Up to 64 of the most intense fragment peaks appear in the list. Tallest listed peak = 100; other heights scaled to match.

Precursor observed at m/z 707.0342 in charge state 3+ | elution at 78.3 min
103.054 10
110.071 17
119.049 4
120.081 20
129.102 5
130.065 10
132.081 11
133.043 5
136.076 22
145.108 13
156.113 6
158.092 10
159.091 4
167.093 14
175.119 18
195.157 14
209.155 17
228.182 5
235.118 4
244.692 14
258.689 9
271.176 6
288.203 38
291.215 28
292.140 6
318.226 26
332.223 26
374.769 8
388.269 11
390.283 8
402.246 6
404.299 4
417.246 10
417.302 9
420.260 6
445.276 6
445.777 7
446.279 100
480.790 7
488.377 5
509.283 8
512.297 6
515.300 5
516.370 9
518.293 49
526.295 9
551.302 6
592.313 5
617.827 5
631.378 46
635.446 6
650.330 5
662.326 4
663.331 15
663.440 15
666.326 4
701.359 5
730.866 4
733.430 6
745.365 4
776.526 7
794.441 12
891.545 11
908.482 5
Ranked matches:
- [+144.1021]-K[+144.1021]VFLDC[+57.0215]C[+57.0215]NYITELR | confident
PTMs: an iTRAQ 4-plex tag on the N-terminus, an iTRAQ 4-plex tag on K1, carbamidomethylation on C6 and carbamidomethylation on C7 | Elemental formula: C88[13C]6H151N23[15N]2O26S2 | Calculated monoisotopic mass: 2118.0846 Da | Explained intensity: 62% | Bond coverage: 13 of 13 | Organism: Homo sapiens | Neutral mass: 2118.081 Da
Peak identities:
103.054 10 unassigned
110.071 17 unassigned
119.049 4 unassigned
120.081 20 imm F
129.102 5 unassigned
130.065 10 unassigned
132.081 11 unassigned
133.043 5 imm C(cam)
136.076 22 imm Y
145.108 13 tag ion
156.113 6 unassigned
158.092 10 y1-NH3
159.091 4 unassigned
167.093 14 unassigned
175.119 18 y1
195.157 14 unassigned
209.155 17 b1++
228.182 5 unassigned
235.118 4 unassigned
244.692 14 unassigned
258.689 9 b2++
271.176 6 y2-NH3
288.203 38 y2
291.215 28 unassigned
292.140 6 unassigned
318.226 26 unassigned
332.223 26 b3++
374.769 8 unassigned
388.269 11 unassigned
390.283 8 unassigned
402.246 6 unassigned
404.299 4 unassigned
417.246 10 y3
417.302 9 b1
420.260 6 unassigned
445.276 6 unassigned
445.777 7 unassigned
446.279 100 b5++
480.790 7 unassigned
488.377 5 a2
509.283 8 unassigned
512.297 6 unassigned
515.300 5 unassigned
516.370 9 b2
518.293 49 y4
526.295 9 b6++
551.302 6 unassigned
592.313 5 unassigned
617.827 5 unassigned
631.378 46 y5
635.446 6 a3
650.330 5 unassigned
662.326 4 unassigned
663.331 15 b8++
663.440 15 b3
666.326 4 unassigned
701.359 5 parent-NH3+++
730.866 4 unassigned
733.430 6 unassigned
745.365 4 unassigned
776.526 7 b4
794.441 12 y6
891.545 11 b5
908.482 5 y7

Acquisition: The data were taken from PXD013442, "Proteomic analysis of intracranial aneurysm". The biological source of the sample is Homo sapiens. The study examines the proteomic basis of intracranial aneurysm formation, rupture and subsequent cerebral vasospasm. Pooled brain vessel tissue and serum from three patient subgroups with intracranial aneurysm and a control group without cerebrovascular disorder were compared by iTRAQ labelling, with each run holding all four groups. Sample details: material: brain vessel tissue; groups in itraq mix: control and three intracranial aneurysm subgroups (pooled). Proteolysis was carried out with trypsin. MS instrument: LTQ Orbitrap | fragmentation: HCD.